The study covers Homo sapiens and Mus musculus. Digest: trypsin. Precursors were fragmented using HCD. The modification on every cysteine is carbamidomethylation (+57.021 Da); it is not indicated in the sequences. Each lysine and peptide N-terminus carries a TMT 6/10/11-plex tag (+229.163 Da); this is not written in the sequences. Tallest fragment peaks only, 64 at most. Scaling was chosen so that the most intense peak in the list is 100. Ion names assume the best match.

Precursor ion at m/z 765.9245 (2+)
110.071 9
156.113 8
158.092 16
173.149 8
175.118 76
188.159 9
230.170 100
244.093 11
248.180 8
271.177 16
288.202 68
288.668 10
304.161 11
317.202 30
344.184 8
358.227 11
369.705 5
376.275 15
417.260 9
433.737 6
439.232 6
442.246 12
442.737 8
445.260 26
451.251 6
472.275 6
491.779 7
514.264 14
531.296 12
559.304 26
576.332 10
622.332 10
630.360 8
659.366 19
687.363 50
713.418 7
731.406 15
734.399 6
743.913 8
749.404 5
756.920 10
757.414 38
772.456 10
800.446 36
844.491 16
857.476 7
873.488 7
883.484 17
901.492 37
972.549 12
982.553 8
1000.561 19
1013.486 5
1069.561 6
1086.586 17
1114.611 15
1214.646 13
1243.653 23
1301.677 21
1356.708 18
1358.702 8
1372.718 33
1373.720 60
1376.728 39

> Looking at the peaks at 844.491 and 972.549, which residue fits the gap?
For a gap of 128.058, the match is glutamine (Q), with residue mass 128.059.

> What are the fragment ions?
{"y1": 175.12, "y2": 288.20, "y4": 531.30, "y5": 630.36, "y6": 731.41, "y7": 844.49, "y8": 972.55, "y9": 1086.59, "y10": 1214.65, "b1": 317.20, "b2": 445.26, "b3": 559.30, "b4": 687.36, "b5": 800.45, "b6": 901.49, "b7": 1000.56, "b8": 1114.61, "b9": 1243.65, "y1-NH3": 158.09, "y2-NH3": 271.18, "y4-NH3": 514.26, "y9-NH3": 1069.56, "b6-H2O": 883.48, "b7-H2O": 982.55, "a2": 417.26, "a4": 659.37, "a5": 772.46, "prec-H2O 2+": 756.92, "prec-NH3 2+": 757.41, "internal-NE": 244.09, "tag ion": 230.17}

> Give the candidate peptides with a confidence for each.
SQNQLTVNELR, probability 99%

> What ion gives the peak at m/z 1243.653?
mz=1243.653; ion=b9; description=the first 9 residues (SQNQLTVNE), charge 1+

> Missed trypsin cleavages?
Zero missed sites.